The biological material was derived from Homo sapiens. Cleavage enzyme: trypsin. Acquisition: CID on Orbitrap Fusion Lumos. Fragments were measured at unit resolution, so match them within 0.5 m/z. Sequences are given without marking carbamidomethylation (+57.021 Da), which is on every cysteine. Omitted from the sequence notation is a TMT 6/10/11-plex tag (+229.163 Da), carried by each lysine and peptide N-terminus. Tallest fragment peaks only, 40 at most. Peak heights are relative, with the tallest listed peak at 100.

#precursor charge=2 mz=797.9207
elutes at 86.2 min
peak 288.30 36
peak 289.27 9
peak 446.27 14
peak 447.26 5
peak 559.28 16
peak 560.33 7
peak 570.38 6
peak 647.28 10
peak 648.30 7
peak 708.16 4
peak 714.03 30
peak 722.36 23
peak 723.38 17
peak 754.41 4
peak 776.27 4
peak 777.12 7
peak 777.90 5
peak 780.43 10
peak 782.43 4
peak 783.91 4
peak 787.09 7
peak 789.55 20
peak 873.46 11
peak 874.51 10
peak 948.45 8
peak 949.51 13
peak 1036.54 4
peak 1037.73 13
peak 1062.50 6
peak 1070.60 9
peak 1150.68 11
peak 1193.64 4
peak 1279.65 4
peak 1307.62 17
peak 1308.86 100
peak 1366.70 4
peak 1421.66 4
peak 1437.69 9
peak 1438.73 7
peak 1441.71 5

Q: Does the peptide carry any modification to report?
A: Negative.

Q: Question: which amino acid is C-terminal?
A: Arginine, symbol R.

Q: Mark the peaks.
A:
- 288.30: y2+ +LR
- 647.28: y5+ +LMD
- 776.27: y6+ +E
- 873.46: y7+ +P
- 1036.54: y8+ +Y
- 446.27: b2+ +SE
- 559.28: b3+ +I
- 722.36: b4+ +Y
- 948.45: b6+ +PE
- 1307.62: b9+ +LMD
- 1279.65: a9+
- 447.26: b2+ isotope
- 560.33: b3+ isotope

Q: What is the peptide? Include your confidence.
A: SEIYPELMDLR [firm, 99%]